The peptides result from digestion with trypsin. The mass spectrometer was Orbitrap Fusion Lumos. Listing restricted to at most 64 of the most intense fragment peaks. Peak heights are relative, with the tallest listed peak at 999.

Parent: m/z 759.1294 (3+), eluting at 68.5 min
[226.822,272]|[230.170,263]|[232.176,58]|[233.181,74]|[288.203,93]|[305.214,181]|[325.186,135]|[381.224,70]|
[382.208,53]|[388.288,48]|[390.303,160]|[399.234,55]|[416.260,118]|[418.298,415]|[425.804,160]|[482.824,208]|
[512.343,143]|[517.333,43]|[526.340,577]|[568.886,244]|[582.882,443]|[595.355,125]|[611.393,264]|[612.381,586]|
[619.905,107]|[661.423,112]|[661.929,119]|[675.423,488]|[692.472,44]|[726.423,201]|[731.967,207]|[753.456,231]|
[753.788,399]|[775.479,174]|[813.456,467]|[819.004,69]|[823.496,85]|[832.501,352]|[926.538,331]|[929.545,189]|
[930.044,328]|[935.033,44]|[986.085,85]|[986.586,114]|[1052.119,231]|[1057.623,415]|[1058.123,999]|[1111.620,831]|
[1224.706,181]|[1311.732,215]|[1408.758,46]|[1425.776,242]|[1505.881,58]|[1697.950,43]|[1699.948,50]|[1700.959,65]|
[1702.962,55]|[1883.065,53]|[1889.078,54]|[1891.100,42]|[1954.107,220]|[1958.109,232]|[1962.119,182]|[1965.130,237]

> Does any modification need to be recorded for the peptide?
Yes. Modification list: a TMTpro tag on the N-terminus and a TMTpro tag on K2.

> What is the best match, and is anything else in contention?
[TMTpro]-IK[TMTpro]NSIGQLSNPVQIR (firm)

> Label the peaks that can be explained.
y2	288.20
cleaved tag	305.21
internal-PVQ	325.19
a1	390.30
y3-NH3	399.23
y3	416.26
b1	418.30
b2++	425.80
b3++	482.82
b4-H2O++	517.33
b4++	526.34
b5++	582.88
y5-NH3	595.36
b6++	611.39
y5	612.38
b7++	675.42
y6	726.42
b8++	731.97
precursor-NH3+++	753.46
precursor-NH3+++ M+1	753.79
b9++	775.48
y7	813.46
b10-H2O++	823.50
b10++	832.50
y8	926.54
y14++	929.55
y14++ M+1	930.04
b13-NH3++	986.09
b13-NH3++ M+1	986.59
y10	1111.62
y11	1224.71
y12	1311.73
y13-NH3	1408.76
y13	1425.78

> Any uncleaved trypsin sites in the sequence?
Missed after K2; count 1.

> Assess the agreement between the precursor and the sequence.
The calculated value is m/z 759.1296, and the resulting error is -0.2 ppm.